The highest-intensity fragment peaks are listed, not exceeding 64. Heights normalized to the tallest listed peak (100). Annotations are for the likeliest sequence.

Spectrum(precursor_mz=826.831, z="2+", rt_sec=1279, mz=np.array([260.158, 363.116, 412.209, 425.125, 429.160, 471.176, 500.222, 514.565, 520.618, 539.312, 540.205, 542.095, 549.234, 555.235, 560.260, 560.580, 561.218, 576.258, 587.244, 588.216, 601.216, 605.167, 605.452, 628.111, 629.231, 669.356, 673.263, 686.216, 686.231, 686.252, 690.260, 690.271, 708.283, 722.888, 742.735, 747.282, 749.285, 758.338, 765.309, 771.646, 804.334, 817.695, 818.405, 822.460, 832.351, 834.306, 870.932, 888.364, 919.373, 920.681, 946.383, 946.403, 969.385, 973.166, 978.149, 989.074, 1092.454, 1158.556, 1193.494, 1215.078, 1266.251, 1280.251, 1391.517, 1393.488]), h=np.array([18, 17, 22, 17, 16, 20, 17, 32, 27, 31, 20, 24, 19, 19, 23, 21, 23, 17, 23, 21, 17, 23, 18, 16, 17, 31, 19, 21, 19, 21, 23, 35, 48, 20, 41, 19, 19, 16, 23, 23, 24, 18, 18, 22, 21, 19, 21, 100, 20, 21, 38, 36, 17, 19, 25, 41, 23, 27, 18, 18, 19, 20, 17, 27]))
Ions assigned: 260.16 -> y(2); 561.22 -> b(5); 690.27 -> b(6)-H2O; 708.28 -> b(6); 747.28 -> b(7)-H2O; 765.31 -> b(7); 888.36 -> y(8); 919.37 -> b(9); 1092.45 -> y(10); 1193.49 -> y(11); 1393.49 -> b(13)
Candidate peptides:
1) NETDTFGPGDDDEIQ	90%
Modifications: none
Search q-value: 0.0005
Neutral mass: 1651.647 Da

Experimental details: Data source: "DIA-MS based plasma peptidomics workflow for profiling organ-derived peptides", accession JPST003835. Material from Mus musculus was analysed. Take into account that no protease digestion was applied to these peptides. Measured on timsTOF HT.